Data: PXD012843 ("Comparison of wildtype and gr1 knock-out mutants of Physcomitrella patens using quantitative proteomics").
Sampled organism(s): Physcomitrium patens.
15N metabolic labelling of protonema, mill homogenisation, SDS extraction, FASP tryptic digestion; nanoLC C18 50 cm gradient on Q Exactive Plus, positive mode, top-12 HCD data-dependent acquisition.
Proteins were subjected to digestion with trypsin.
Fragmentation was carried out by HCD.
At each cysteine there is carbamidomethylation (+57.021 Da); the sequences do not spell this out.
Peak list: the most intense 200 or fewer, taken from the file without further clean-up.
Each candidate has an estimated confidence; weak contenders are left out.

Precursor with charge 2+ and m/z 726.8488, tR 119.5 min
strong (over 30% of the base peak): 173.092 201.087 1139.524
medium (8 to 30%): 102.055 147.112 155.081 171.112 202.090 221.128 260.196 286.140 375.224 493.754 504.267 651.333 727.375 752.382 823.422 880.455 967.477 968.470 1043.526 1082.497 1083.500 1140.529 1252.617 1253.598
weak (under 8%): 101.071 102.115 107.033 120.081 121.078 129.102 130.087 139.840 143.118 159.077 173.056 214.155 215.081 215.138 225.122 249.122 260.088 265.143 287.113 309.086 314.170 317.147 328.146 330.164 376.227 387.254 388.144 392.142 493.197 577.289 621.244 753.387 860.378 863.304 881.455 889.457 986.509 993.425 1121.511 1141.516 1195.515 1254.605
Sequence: AELGDSGATFEDIK
Confidence: confident, 99%
Modifications: none | Formula: C62H97N15O25 | Bond coverage: 11 of 13 | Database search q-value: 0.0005 | Source protein: Uncharacterized protein (LOC112276042, A0A2K1II50) | Order not shown by the fragments: A1-E2, S6-G7
Labelled peaks:
y1	147.112
y2	260.196
y3	375.224
y4	504.267
y5	651.333
y6	752.382
y7	823.422
y9	967.477
y10	1082.497
y11	1139.524
y12	1252.617
b2	201.087
b3	314.170
y1-H2O	129.102
y1-NH3	130.087
y11-H2O	1121.511
a2	173.092
int LG-CO	143.118
int LG	171.112
int GD	173.056
int TF-CO	221.128
int TF	249.122
int GDS	260.088
int LGD	286.140
int SGAT	317.147
int FED	392.142
imm(E)	102.055
imm(F)	120.081
b2 isotope	202.090
y3 isotope	376.227
y6 isotope	753.387
y10 isotope	1083.500
y11 isotope	1140.529